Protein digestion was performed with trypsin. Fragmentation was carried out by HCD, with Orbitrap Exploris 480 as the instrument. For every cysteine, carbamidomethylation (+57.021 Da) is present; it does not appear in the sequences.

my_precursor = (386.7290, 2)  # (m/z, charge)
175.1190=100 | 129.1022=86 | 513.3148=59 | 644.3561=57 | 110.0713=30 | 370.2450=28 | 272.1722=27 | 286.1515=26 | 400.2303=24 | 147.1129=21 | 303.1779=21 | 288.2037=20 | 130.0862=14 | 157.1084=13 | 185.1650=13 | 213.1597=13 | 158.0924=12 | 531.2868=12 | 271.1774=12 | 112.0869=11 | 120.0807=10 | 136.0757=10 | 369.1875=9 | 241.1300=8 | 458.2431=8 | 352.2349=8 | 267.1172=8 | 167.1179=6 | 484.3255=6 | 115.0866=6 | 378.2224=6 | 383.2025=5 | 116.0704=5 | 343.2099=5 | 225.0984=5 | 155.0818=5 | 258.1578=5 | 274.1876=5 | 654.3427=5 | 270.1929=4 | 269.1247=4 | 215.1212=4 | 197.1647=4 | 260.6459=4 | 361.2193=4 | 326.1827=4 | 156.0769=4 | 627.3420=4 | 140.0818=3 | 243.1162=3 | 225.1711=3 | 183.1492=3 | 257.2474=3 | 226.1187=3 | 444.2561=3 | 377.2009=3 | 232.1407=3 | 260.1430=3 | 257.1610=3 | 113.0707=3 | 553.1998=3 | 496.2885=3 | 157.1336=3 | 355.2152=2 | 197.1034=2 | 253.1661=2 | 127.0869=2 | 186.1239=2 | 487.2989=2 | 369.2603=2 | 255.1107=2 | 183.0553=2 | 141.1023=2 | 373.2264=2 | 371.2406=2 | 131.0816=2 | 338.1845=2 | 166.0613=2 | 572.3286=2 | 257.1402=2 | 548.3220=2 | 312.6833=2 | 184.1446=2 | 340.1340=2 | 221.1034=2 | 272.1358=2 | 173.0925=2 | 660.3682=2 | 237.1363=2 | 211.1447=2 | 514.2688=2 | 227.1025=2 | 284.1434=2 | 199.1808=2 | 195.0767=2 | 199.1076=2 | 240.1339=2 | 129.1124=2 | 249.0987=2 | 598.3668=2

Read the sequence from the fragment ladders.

Neutral mass 771.443 Da (precursor m/z 386.7290, 2+).

Stepping through the y ions from the C-terminus, beginning from water plus a proton (19.018):
y1 175.1190: +156.1012 = R
y3 343.2099: +168.0909 = possibly A + P (order not shown)
y4 400.2303: +57.0204 = G
y5 513.3148: +113.0845 = L/I
y6 644.3561: +131.0413 = M
From the final y ion to the full peptide (MH+): 128.09 = K

From a start of one proton (1.007), the b ions read from the N-terminal end:
b2 260.1430: +259.1357 = possibly K + M (order not shown)
b3 373.2264: +113.0834 = L/I

These singly charged ions give only part of the sequence: KMLG<gap 168.0909>R. L = Leu or Ile.

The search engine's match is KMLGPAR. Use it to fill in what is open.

The gap of 168.0909 is PA, calculated 168.090.
The whole peptide comes to 771.443 Da, against 771.443 measured.

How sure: 0.95
What each peak is:
y1 +R: 175.1190
y3 +PA: 343.2099
y4 +G: 400.2303
y5 +L: 513.3148
y5 2+: 257.1610
y6 +M: 644.3561
b2 +KM: 260.1430
b3 +L: 373.2264
y1-H2O: 157.1084
y1-NH3: 158.0924
y3-NH3: 326.1827
y4-NH3: 383.2025
y5-NH3: 496.2885
b2-NH3: 243.1162
b3-H2O: 355.2152
int GPA: 226.1187
immonium R-NH3: 112.0869
immonium R: 129.1124